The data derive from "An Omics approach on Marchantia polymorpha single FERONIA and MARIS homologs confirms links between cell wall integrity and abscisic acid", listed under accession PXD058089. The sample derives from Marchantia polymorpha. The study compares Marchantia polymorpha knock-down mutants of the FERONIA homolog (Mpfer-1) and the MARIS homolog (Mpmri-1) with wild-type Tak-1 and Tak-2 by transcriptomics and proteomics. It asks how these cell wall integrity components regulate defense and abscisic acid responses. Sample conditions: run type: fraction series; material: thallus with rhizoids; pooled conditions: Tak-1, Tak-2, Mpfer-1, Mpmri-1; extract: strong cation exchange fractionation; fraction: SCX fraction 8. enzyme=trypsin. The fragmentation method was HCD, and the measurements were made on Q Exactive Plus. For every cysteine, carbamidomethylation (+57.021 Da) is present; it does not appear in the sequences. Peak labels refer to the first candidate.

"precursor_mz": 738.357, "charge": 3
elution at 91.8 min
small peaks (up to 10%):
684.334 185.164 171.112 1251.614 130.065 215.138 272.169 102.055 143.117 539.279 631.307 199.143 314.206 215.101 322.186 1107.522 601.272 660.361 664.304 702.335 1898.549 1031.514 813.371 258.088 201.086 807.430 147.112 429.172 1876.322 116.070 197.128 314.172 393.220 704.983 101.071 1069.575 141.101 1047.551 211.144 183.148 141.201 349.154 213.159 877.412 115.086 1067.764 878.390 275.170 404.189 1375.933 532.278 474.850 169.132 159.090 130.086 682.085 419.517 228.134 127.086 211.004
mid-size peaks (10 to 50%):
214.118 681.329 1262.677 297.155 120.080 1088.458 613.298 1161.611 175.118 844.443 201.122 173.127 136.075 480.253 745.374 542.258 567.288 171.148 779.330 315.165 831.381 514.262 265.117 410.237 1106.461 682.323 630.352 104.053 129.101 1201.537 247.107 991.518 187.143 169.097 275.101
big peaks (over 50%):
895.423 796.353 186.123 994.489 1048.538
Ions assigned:
y1 +R: 175.118
y2 +F: 322.186
y3 +A: 393.220
y4 +S: 480.253
y5 +S: 567.288
y6 +N: 681.329
y7 +D: 796.353
y8 +V: 895.423
y9 +V: 994.489
y12 +GSI: 1251.614
b6: 631.307
b7 +A: 702.335
b8 +E: 831.381
b11 +MGS: 1106.461
y6-NH3: 664.304
y7-NH3: 779.330
y8-H2O: 877.412
y8-NH3: 878.390
b2-H2O: 275.101
b4-H2O: 429.172
b5-H2O: 542.258
b6-H2O: 613.298
b7-H2O: 684.334
b8-H2O: 813.371
b11-H2O: 1088.458
b12-H2O: 1201.537
a1: 102.055
a2: 265.117
internal VV-CO: 171.148
internal SI-CO: 173.127
internal PL-CO: 183.148
internal IV-CO: 185.164
internal VV: 199.143
internal AE: 201.086
internal SI: 201.122
internal PL: 211.144
internal IV: 213.159
internal VD: 215.101
internal VVD: 314.172
immonium M: 104.053
immonium F: 120.080
immonium Y: 136.075
Assignment: EYGPLAAEMGSIVVDNSSAFR [99%]
Modified residues: none
Chemical formula: C96H149N25O33S
Monoisotopic mass: 2212.0470 Da
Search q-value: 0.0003
Measured neutral mass: 2212.049 Da
Stretches of unproven order: E1-A6, G10-S11